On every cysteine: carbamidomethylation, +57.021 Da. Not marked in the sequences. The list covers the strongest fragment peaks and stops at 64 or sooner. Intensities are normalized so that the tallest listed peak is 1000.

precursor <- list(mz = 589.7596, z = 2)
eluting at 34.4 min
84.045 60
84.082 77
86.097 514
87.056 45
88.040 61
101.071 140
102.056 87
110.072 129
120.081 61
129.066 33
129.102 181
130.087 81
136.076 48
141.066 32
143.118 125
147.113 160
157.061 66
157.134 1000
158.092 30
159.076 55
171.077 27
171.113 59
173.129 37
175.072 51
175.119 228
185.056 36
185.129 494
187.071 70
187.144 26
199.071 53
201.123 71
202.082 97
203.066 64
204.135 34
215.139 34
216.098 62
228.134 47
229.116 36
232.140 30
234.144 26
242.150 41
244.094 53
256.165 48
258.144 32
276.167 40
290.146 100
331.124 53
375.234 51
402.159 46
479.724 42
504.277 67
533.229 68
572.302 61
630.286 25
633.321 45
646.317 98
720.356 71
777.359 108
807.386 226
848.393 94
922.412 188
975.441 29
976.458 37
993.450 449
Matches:
#1 SDQAMLQDDR, high
Molecular formula: C45H75N15O20S
Monoisotopic mass: 1177.5034 Da
Explained intensity: 28%
Bond coverage: 7 of 9
Protein match: Myosin-11 (nmy-1, Q20641)
Residues: 374-383
Fragment matches: [(84.045, "imm. Q-NH3"), (86.097, "imm. L/I"), (88.040, "imm. D"), (101.071, "imm. Q"), (158.092, "y1-NH3"), (175.072, "a2"), (175.119, "y1"), (185.056, "b2-H2O"), (203.066, "b2"), (290.146, "y2"), (331.124, "b3"), (402.159, "b4"), (479.724, "y8-H2O²⁺"), (533.229, "y4"), (646.317, "y5"), (777.359, "y6"), (848.393, "y7"), (976.458, "y8")]
Probable co-eluting peptide: AIADSSEEVTR (2+), giving b2 185.129, b3 256.165, y2 276.167, y3 375.234, y4 504.277, y5 633.321, y6 720.356, y7 807.386, y8 922.412, y9 993.450

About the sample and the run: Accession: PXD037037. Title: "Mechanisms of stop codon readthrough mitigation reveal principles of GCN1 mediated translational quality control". The study's record names Caenorhabditis elegans and Homo sapiens. The proteins had been digested by trypsin. Instrument used: Q Exactive HF. Fragmentation used: HCD.